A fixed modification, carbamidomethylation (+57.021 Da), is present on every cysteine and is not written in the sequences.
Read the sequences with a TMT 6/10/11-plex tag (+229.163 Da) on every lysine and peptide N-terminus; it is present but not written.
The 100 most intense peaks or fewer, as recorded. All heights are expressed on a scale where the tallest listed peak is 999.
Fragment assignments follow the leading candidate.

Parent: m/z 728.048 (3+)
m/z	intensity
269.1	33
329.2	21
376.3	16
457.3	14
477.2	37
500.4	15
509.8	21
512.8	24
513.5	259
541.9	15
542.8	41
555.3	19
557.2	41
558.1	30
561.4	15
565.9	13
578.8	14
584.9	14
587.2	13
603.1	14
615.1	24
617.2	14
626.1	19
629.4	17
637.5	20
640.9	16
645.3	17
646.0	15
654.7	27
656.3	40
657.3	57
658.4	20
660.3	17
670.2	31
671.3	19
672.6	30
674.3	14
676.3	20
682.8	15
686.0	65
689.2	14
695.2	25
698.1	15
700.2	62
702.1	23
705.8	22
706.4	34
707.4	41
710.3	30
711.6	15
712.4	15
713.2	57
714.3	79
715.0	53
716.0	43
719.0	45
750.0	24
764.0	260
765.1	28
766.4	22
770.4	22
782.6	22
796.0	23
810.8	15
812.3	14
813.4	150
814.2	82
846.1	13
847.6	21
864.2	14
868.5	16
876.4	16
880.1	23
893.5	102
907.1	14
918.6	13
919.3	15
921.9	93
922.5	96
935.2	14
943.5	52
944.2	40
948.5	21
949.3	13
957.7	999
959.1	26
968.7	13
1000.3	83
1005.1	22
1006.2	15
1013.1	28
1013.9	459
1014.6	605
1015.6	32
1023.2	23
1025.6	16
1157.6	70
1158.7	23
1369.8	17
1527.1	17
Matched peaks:
- 269.1: y2 +LH
- 557.2: y5 +CGA
- 656.3: y6 +V
- 1157.6: y11
- 329.2: b1 +V
- 657.3: b4 +QAE
- 513.5: b7^2+ +RPD
- 714.3: b11^2+
- 764.0: b12^2+ +V
- 921.9: b15^2+ +VCG
- 957.7: b16^2+ +A
- 1013.9: b17^2+ +L
- 813.4: b5 or b13^2+
- 893.5: b14^2+ or b6-17
- 658.4: b4 13C
- 1158.7: y11 13C
Best candidate: VQAERPDTMLGVVCGALH
Reliability: confident
Formula: C90[13C]4H157N26[15N]O28S2; Monoisotopic mass: 2181.1237 Da; Matched intensity: 50%; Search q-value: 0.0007; Source protein: Acetyl-CoA carboxylase 1 (ACACA, Q13085); Precursor neutral mass: 2181.122 Da; Termini: one end was not made by the enzyme

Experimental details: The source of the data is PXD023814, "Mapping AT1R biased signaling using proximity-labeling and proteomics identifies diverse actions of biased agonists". The sample derives from Homo sapiens. Sample conditions: material: cells (streptavidin-enriched proximity-labeled proteins); genotype: doxycycline-inducible AT1R-APEX overexpression; extract: biotin-streptavidin enrichment; method: TMT multiplexed labeling, Orbitrap. Proteolytic enzyme: trypsin. Frag. method: CID. Fragment masses are of low resolution, good to about 0.5 m/z.